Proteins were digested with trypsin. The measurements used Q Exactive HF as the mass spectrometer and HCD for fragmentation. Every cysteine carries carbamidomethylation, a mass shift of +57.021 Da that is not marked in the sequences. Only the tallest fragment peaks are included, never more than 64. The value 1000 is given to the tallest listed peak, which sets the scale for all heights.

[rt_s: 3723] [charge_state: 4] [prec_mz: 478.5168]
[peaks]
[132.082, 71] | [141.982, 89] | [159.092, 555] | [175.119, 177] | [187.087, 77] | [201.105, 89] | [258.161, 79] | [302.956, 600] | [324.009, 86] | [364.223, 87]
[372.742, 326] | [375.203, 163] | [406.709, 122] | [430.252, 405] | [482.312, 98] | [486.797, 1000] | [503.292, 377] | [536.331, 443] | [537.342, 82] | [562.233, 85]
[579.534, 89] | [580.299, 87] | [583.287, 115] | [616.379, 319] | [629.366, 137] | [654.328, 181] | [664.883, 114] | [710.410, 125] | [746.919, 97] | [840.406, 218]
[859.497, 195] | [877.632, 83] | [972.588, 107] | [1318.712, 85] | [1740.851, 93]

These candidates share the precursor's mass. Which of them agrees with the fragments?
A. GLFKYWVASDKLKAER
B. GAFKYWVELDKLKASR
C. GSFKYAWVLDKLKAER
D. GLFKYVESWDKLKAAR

The answer is C. The b and y ion matches total 7 for A, 1 for B, 15 for C and 1 for D.

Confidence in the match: 99%
Labelled peaks: 159.092 is W immonium, 175.119 is y1, 364.223 is y6-NH3^2, 372.742 is y6^2, 375.203 is y3, 430.252 is y7^2, 486.797 is y8^2, 503.292 is y4, 536.331 is y9^2, 583.287 is b5, 616.379 is y5, 629.366 is y10^2, 654.328 is b6, 664.883 is y11^2, 840.406 is b7, 859.497 is y7, 972.588 is y8